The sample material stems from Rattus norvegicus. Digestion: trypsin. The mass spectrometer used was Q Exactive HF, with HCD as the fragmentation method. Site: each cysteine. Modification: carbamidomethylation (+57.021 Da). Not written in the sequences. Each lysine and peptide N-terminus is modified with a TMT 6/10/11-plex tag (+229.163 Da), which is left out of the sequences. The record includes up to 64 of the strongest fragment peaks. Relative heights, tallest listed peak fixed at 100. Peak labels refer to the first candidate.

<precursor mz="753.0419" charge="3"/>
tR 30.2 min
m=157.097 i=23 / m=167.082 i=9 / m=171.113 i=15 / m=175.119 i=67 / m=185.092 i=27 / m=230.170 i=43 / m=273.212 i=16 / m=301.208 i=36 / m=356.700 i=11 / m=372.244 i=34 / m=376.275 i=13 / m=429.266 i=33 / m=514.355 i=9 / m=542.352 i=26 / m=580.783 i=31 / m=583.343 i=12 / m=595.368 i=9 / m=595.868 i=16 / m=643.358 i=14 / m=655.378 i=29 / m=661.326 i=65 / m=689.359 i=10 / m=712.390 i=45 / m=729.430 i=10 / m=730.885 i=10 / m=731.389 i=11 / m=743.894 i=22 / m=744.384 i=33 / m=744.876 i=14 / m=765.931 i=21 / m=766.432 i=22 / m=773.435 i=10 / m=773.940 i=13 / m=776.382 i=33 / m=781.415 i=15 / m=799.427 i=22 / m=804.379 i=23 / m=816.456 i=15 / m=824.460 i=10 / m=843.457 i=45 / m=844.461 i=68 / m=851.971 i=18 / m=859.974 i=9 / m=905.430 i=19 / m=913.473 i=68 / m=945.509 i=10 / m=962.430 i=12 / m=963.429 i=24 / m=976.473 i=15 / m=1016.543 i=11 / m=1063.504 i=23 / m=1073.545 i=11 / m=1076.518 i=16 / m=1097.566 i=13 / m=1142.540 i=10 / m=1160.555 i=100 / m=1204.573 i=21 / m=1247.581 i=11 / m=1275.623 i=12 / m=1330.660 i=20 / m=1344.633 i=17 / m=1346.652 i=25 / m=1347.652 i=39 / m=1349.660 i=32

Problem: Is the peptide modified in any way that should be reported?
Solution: No.

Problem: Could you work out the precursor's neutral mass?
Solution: 2256.104 Da, i.e. (m/z − 1.00728) × 3.

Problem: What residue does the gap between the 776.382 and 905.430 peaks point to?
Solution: The spacing comes out at 129.048. That corresponds to glutamate (E), residue mass 129.043.

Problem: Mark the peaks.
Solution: 1160.555 (y11); 913.473 (b7); 175.119 (y1); 712.390 (b5); 230.170 (cleaved tag); 301.208 (b1); 372.244 (b2); 776.382 (y7); 580.783 (y11^2); 655.378 (b4); 185.092 (int. PS); 157.097 (int. PS-28); 1063.504 (y10); 799.427 (b6); 905.430 (y8); 1344.633 (y13); 273.212 (a1); 976.473 (y9); 171.113 (int. AV); 781.415 (b6-18); 1097.566 (b9); 1247.581 (y12); 689.359 (y6); 1142.540 (y11-18); 167.082 (int. PS-18)

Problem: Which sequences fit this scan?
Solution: AAPWGSNPSPSAESTQAVDR
Estimated confidence: confident
Runners-up: none in contention

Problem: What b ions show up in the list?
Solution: b1, b2, b4, b5, b6, b7 and b9.

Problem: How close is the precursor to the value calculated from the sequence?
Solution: With a calculated m/z of 753.0397, the error comes to +2.9 ppm.

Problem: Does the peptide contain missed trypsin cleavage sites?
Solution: No.